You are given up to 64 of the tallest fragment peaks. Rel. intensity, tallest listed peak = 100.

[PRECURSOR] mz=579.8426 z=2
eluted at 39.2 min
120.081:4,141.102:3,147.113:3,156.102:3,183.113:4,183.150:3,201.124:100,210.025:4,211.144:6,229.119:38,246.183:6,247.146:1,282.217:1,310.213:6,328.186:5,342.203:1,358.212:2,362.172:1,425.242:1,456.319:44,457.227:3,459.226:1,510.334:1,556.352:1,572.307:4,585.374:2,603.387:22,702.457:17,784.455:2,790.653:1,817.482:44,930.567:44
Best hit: DILDVFPLVK
Chance of being right: 99%
Close rivals: none in contention
PTMs: none | Formula: C56H91N11O15 | Monoisotopic mass: 1157.6696 Da | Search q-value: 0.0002 | Organism: Acanthamoeba castellanii | Measured neutral mass: 1157.671 Da
Fragment annotation: F immonium (120.081), y1 (147.113), int PL-CO (183.150), a2 (201.124), int PL (211.144), b2 (229.119), y2 (246.183), int VF (247.146), int PLV (310.213), int LDV (328.186), b3 (342.203), int FPL (358.212), int DVF (362.172), y4 (456.319), b4 (457.227), int DVFP (459.226), y5 (603.387), y6 (702.457), y7 (817.482), y8 (930.567)

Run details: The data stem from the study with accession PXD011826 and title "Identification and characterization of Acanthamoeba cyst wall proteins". The biological source of the sample is Acanthamoeba castellanii str. Neff. Recorded for this sample: strain: Neff; material: purified mature cyst walls. The enzyme used for digestion was trypsin.